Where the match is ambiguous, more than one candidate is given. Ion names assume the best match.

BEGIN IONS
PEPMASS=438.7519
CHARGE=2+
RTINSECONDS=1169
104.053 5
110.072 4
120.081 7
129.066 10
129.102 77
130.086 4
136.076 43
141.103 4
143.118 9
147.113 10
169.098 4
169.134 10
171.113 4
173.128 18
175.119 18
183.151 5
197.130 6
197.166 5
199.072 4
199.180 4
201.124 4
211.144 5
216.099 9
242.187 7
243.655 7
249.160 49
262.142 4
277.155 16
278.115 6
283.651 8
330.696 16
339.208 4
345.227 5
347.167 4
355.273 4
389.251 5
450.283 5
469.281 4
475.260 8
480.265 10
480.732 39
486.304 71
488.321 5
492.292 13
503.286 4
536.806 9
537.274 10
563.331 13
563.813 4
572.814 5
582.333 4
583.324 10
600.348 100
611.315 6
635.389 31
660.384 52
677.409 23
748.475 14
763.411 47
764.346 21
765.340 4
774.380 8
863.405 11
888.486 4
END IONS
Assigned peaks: 175.119 y1 +R, 389.251 y3 +IT, 486.304 y4 +P, 243.655 y4^2, 600.348 y5 +N, 763.411 y6 +Y, 277.155 b2 +IY, 469.281 y4-NH3, 582.333 y5-H2O, 583.324 b5-H2O, 249.160 a2, 136.076 imm(Y)
Best candidate: IYNPITR, confident
Modified residues: none; Formula: C40H65N11O11; Monoisotopic mass: 875.4865 Da; Cleavages seen: 5 of 6; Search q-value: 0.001; Protein match: 2-(3-amino-3-carboxypropyl)histidine synthase (MMP0188, Q6M0T1); Measured neutral mass: 875.489 Da

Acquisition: The study covers Nitratidesulfovibrio vulgaris str. Hildenborough and Methanococcus maripaludis S2. Conditions of this sample: treatment: monoculture; material: whole cells; medium: CCMA medium, anaerobic, 37 °C; time: stationary phase. Enzyme used for proteolysis: trypsin. Recorded with HCD fragmentation (instrument: Orbitrap Exploris 480).